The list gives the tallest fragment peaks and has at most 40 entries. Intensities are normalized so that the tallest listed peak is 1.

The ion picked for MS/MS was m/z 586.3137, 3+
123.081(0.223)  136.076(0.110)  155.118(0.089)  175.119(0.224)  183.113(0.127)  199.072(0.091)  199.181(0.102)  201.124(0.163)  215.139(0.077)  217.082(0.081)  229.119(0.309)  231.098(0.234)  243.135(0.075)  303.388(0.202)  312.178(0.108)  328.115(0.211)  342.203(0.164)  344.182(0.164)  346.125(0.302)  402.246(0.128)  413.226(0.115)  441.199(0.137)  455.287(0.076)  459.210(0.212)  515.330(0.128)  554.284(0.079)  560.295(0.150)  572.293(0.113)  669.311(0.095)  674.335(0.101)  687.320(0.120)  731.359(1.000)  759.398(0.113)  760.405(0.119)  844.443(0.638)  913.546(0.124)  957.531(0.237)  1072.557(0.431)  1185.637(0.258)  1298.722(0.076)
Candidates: {"IN[Deamidated]TELIDIIGNFTHR": 0.98}
Mods: deamidation on N2 | Theoretical neutral mass: 1755.9155 Da | Mass error: +2.1 ppm | Matched intensity: 78% | Bond coverage: 12 of 14 | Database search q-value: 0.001 | Measured neutral mass: 1755.919 Da
Labelled peaks:
175.119  y1+
312.178  y2+
413.226  y3+
560.295  y4+
674.335  y5+
731.359  y6+
844.443  y7+
957.531  y8+
1072.557  y9+
1185.637  y10+
1298.722  y11+
229.119  b2+
459.210  b4+
572.293  b5+
441.199  b4-H2O+
554.284  b5-H2O+
201.124  a2+
199.072  int. N[Deamidated]T-H2O
215.139  int. EL-CO
217.082  int. N[Deamidated]T
231.098  int. TE
243.135  int. EL
328.115  int. N[Deamidated]TE-H2O
342.203  int. LID
344.182  int. TEL
346.125  int. N[Deamidated]TE
455.287  int. LIDI

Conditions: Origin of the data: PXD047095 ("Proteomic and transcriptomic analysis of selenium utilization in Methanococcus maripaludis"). Origin (species): Methanococcus maripaludis. Sample conditions: strain: JJ (DSM 2067); genome: CP026606; material: cells; medium: McSe medium. Proteins were proteolysed with trypsin. These are HCD spectra acquired on Q Exactive.